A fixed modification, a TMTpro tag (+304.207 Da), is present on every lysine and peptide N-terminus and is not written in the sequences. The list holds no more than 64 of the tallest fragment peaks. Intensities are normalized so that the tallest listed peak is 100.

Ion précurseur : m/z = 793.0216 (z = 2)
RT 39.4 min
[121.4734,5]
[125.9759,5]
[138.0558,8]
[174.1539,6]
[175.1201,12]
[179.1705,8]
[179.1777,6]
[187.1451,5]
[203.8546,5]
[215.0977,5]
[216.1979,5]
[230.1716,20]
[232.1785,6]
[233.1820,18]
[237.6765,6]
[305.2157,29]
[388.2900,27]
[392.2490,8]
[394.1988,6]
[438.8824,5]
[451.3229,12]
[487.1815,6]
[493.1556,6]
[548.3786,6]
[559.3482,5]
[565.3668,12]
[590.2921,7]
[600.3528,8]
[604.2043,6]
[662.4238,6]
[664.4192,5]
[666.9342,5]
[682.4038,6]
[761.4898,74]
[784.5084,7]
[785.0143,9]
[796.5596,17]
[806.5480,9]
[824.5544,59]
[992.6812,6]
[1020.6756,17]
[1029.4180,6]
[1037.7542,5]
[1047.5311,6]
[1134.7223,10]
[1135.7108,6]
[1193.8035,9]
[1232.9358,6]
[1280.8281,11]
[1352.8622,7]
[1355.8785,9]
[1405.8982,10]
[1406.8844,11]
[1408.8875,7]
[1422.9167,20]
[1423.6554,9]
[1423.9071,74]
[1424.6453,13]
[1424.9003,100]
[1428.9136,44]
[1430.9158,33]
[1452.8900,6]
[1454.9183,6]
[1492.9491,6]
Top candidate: KSVPGGK (prob. 80%)
Measured neutral mass: 1584.029 Da
Assignments: 305.2157 cleaved tag; 451.3229 y1; 559.3482 b6-NH3²⁺; 565.3668 y3; 662.4238 y4; 761.4898 y5; 784.5084 parent-NH3²⁺; 785.0143 parent-NH3²⁺ M+1; 796.5596 a2; 806.5480 b2-H2O; 824.5544 b2; 992.6812 a4; 1020.6756 b4; 1134.7223 b6

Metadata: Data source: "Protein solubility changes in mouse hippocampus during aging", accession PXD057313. The sample derives from Mus musculus. The sample was digested using trypsin. How were the spectra acquired? On Orbitrap Exploris 480, using HCD.